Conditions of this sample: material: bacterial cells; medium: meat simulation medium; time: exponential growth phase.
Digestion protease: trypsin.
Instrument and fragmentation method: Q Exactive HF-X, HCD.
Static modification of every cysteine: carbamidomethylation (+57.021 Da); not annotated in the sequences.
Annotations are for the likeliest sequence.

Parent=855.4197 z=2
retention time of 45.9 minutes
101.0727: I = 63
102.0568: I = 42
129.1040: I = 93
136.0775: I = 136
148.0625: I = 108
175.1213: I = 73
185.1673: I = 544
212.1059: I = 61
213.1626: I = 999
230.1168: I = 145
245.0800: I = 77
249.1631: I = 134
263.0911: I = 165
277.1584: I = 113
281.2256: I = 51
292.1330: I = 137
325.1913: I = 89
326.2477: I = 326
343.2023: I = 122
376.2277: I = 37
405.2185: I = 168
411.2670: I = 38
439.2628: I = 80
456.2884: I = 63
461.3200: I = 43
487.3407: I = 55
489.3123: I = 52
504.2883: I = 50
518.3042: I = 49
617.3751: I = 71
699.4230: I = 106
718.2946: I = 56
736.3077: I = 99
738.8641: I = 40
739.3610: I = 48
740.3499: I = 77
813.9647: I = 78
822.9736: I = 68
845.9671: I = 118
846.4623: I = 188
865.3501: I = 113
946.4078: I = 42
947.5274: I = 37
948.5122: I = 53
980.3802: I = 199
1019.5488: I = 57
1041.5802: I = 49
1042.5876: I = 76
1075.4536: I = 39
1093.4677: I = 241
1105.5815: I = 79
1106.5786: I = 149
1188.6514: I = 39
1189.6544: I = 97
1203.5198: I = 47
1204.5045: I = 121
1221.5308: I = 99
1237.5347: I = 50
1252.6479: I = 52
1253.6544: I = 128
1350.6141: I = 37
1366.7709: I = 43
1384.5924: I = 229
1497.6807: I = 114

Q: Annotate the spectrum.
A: 148.0625 is y1 | 263.0911 is y2 | 736.3077 is y6 | 865.3501 is y7 | 980.3802 is y8 | 1093.4677 is y9 | 1221.5308 is y10 | 1384.5924 is y11 | 1497.6807 is y12 | 213.1626 is b2 | 326.2477 is b3 | 489.3123 is b4 | 617.3751 is b5 | 1189.6544 is b10 | 245.0800 is y2-H2O | 718.2946 is y6-H2O | 1075.4536 is y9-H2O | 1203.5198 is y10-H2O | 1204.5045 is y10-NH3 | 185.1673 is a2 | 461.3200 is a4 | 249.1631 is internal IY-CO | 277.1584 is internal IY | 292.1330 is internal YQ | 376.2277 is internal VIY | 405.2185 is internal IYQ | 504.2883 is internal VIYQ | 518.3042 is internal IYQL | 101.0727 is imm(Q) | 102.0568 is imm(E) | 136.0775 is imm(Y)

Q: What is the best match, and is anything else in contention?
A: IVIYQLDEKSEEDE
Certainty: 99%
Also possible: none close
Another precursor seems to contribute: QTLLFSATM(+15.99)PDAIKR [z=2] - 175.1213 is y1 | 230.1168 is b2 | 343.2023 is b3 | 456.2884 is b4 | 487.3407 is y4 | 699.4230 is y6 | 846.4623 is y7 | 1105.5815 is y10 | 1252.6479 is y11